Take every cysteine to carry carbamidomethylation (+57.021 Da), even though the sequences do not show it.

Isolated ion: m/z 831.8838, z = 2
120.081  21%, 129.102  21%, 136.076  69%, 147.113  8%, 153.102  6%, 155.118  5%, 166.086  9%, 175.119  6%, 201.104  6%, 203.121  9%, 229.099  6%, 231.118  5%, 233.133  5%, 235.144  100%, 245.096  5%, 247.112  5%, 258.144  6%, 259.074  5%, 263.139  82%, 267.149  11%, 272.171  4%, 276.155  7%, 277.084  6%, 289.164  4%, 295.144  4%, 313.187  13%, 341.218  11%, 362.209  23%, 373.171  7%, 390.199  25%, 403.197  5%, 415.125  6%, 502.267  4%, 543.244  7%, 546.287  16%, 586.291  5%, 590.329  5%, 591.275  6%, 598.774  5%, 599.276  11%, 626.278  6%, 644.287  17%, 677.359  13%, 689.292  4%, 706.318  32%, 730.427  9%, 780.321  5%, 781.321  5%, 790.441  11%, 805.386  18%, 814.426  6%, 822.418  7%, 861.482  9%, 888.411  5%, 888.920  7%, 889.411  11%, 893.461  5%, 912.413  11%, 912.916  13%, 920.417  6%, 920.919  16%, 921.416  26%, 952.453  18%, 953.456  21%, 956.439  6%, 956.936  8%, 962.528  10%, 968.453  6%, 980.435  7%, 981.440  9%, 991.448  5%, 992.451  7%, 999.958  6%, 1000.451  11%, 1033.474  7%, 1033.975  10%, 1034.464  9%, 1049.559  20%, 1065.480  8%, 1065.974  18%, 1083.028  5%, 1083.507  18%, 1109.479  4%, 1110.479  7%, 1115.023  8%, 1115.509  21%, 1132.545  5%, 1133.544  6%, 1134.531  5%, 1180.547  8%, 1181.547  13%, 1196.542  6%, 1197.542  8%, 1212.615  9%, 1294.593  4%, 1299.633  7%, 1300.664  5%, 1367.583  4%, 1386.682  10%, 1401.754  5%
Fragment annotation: Imm-Y = 136.08 | y1 = 175.12 | b2-H2O = 259.07 | b2 = 277.08 | y3 = 289.16 | y6 = 590.33 | y7 = 677.36 | y8 = 790.44 | y9 = 861.48 | y10 = 962.53 | y11 = 1049.56 | y12 = 1212.62 | y13 = 1299.63 | y14 = 1386.68
What it could be:
1) EM[Oxidation]SSYSTALSSLTGGR (confident)
Modified residues: oxidation on M2
Formula: C67H111N19O28S
Calculated mass: 1661.7567 Da
Precursor mass error: -2.2 ppm
Matched intensity: 16%
Bonds covered: 11 of 15
Precursor neutral mass: 1661.753 Da
Residues the ladder does not order: E1-M2, S11-T13
Probably co-isolated: YVVMSAPSKDDTPM[Oxidation]FVCGVNEK, charge 3, m/z 830.72; its peaks: y1 = 147.11 | b2 = 263.14 | y2 = 276.16 | b3 = 362.21 | y3 = 390.20 | y5 = 546.29 | y6 = 706.32 | y7 = 805.39 | y8 = 952.45 | y10 = 1196.54 | b12 = 1294.59

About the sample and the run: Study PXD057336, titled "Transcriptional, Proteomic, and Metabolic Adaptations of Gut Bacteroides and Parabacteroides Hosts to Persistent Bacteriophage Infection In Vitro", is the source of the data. Protease used: trypsin. Measured on Orbitrap Exploris 480 (HCD).